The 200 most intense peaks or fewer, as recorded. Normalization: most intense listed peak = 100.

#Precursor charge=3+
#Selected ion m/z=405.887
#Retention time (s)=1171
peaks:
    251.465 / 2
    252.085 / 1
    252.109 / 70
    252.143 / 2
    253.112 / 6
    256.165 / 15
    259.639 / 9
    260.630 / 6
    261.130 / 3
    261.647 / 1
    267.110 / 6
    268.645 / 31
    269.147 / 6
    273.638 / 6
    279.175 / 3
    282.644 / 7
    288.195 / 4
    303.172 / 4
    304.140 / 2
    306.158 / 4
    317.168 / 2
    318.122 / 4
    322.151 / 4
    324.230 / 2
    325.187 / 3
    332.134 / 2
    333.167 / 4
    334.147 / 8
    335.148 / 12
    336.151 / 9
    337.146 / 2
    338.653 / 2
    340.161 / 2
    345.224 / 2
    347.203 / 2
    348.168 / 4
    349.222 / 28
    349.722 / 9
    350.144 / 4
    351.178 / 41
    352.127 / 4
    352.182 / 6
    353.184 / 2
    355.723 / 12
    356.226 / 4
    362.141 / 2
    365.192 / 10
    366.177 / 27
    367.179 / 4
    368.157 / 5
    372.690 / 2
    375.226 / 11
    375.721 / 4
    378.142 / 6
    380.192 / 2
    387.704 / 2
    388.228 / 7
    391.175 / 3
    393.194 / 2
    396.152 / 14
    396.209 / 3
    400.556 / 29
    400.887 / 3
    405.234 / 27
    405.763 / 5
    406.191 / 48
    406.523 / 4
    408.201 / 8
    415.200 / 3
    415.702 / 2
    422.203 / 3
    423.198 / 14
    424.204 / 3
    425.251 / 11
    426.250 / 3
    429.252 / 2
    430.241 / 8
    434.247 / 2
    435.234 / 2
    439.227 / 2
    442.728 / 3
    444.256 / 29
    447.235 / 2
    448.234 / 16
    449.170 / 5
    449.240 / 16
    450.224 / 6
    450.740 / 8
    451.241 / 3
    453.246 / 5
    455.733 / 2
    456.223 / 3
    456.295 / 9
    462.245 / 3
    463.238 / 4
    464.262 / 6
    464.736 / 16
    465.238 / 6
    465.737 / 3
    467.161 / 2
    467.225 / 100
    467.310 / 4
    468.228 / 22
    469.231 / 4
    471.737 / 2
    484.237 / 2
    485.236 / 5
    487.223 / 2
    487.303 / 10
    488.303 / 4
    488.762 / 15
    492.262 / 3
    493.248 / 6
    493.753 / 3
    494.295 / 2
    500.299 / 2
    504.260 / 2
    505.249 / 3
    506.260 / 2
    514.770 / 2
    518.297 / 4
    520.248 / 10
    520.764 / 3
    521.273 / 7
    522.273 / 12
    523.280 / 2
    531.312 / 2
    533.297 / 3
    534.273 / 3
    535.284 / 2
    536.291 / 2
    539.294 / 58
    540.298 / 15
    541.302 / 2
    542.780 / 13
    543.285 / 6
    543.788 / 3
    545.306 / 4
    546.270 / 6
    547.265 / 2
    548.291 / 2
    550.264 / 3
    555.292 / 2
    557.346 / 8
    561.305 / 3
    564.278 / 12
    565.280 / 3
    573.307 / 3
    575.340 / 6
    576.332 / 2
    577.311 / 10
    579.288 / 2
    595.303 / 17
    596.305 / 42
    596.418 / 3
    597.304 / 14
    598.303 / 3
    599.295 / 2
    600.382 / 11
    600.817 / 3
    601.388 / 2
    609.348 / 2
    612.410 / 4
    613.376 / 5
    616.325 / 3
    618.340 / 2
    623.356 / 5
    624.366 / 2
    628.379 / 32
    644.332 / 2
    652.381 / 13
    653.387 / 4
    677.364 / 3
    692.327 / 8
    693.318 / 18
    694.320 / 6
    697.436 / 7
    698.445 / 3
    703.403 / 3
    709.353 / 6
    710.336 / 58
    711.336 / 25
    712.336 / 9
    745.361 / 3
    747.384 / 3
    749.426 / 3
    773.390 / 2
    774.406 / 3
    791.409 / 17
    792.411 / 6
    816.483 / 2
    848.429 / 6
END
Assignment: VHETPLNHVGL
Conf.: high
Molecular formula: C54H86N16O16
Calculated mass: 1214.6408 Da
Share of listed intensity explained: 33%
Cleavages seen: 7 of 10
Source protein: VOC domain-containing protein (MXAN_3575, Q1D6F8)
Residues: 102-112
Organism: Myxococcus xanthus
Measured neutral mass: 1214.639 Da
Termini: one end was not made by the enzyme
Residues whose order the peaks leave open: V1-E3, V9-G10
Assigned peaks: 273.638 is b5-H2O++ | 282.644 is b5++ | 288.195 is y3 | 325.187 is int(PLN) | 348.168 is b3-H2O | 350.144 is int(HET-H2O) | 351.178 is int(NHV) | 352.182 is int(NHV) iso1 | 353.184 is int(NHV) iso2 | 365.192 is int(LNH) | 366.177 is b3 | 367.179 is b3 iso1 | 368.157 is int(HET) | 375.226 is y7++ | 396.209 is b7++ | 408.201 is int(NHVG) | 425.251 is y4 | 426.250 is y4 iso1 | 439.227 is a4 | 455.733 is b8-H2O++ | 456.223 is b8-NH3++ | 462.245 is int(PLNH) | 464.262 is int(LNHV) | 464.736 is b8++ | 465.238 is b8++ iso1 | 465.737 is b8++ iso2 | 467.225 is b4 | 468.228 is b4 iso1 | 469.231 is b4 iso2 | 522.273 is y5-NH3 | 523.280 is y5-NH3 iso1 | 534.273 is b10-NH3++ | 539.294 is y5 | 540.298 is y5 iso1 | 541.302 is y5 iso2 | 542.780 is b10++ | 543.285 is b10++ iso1 | 543.788 is b10++ iso2 | 546.270 is b5-H2O | 564.278 is b5 | 565.280 is b5 iso1 | 618.340 is int(PLNHVG) | 652.381 is y6 | 653.387 is y6 iso1 | 677.364 is b6 | 749.426 is y7 | 773.390 is b7-H2O | 791.409 is b7 | 792.411 is b7 iso1

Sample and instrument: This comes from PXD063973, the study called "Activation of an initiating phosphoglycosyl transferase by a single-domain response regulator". Species sampled: Myxococcus xanthus DK 1622. Proteolytic enzyme: trypsin. Setup: Orbitrap Exploris 480, HCD.